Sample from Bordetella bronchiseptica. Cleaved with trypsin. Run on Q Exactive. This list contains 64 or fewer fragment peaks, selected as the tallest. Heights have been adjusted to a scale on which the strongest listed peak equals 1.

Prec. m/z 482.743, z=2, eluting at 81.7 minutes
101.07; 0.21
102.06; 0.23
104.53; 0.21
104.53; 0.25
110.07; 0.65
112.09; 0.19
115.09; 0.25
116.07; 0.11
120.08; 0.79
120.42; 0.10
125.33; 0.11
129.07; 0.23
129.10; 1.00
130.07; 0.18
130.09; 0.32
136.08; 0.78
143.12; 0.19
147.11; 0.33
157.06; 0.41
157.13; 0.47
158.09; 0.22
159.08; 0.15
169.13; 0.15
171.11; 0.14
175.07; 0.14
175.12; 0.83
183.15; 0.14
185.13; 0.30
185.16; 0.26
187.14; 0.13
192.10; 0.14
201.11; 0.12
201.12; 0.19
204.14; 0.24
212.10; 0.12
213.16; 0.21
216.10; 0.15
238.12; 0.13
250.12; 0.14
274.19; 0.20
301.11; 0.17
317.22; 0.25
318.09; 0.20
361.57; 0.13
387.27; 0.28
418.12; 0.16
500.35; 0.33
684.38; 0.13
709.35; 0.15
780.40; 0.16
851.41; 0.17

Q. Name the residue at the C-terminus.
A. The residue is arginine (R).

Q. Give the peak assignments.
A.
175.12 → y1+ +R
274.19 → y2+ +V
387.27 → y3+ +I
500.35 → y4+ +L
318.09 → b3+ +SDD
158.09 → y1-NH3+
175.07 → a2+
112.09 → immonium R-NH3

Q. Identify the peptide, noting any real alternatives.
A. {"SDDM(+15.99)LIVR": "confident, 99%"}

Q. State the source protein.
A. AMP-binding enzyme (L490_0503, A0ABR4R7N3), residues 342 to 349 (other genes whose proteins hold it: 1).

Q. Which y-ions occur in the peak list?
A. y1, y2, y3 and y4.

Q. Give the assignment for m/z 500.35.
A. It is y4+ at m/z 500.35: the last 4 residues (LIVR), charge 1+.

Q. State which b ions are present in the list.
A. b3.